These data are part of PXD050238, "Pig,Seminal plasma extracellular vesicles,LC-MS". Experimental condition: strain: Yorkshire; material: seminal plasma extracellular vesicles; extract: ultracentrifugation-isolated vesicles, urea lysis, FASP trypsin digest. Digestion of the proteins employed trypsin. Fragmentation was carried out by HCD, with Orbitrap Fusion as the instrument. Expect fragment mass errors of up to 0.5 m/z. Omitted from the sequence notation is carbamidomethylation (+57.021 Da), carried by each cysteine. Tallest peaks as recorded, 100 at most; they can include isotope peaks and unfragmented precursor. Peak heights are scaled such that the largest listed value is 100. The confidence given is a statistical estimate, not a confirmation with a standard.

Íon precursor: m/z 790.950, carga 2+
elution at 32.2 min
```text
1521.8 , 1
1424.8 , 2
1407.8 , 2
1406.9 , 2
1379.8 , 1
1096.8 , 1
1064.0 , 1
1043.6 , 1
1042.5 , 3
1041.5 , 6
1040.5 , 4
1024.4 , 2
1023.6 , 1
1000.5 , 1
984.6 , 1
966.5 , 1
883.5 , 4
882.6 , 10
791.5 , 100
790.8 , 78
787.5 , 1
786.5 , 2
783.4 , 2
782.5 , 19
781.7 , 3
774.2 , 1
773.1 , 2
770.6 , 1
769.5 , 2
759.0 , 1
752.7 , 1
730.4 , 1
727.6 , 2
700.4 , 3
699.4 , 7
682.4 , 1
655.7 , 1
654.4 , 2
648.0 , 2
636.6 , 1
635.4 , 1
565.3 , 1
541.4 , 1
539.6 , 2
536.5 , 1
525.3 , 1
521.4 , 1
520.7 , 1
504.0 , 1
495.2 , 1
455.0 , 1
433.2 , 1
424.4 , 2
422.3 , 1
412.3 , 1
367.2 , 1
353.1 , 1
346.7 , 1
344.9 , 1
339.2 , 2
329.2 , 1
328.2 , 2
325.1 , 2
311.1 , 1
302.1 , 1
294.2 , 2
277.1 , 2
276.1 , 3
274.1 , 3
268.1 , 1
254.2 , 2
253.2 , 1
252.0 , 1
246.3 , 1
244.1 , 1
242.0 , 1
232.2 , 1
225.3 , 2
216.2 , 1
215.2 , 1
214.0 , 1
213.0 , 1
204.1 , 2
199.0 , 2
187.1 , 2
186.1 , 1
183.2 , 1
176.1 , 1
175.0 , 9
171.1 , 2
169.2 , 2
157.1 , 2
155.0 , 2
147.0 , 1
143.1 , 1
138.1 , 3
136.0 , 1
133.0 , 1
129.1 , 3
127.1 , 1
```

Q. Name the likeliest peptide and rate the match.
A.
- RLSQVDLNNPVAVR [99%]

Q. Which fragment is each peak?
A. a1 at 129.1, y1-H2O at 157.1, y1 at 175.0, b2-NH3 at 253.2, y2 at 274.1, y3-NH3 at 328.2, b3-H2O at 339.2, y5 at 541.4, b12(2+) at 654.4, b6-NH3 at 682.4, b6 at 699.4, b6+i at 700.4, y7 at 769.5, y8 at 882.6, y8+i at 883.5, b9-NH3 at 1023.6, b9 at 1040.5, y10 at 1096.8, b13 at 1406.9, b13+i at 1407.8, y13 at 1424.8

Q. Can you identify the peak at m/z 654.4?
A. The signal at m/z 654.4 corresponds to b12(2+), namely the first 12 residues (RLSQVDLNNPVA), charge 2+.

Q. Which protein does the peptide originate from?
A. N-acetylated-alpha-linked acidic dipeptidase 2 (NAALAD2, A0A8D1G8N6), residues 639 to 652; number of other genes with the same peptide: 10.

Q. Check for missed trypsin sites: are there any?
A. 1 (after R1).

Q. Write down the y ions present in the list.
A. y1, y2, y5, y7, y8, y10 and y13.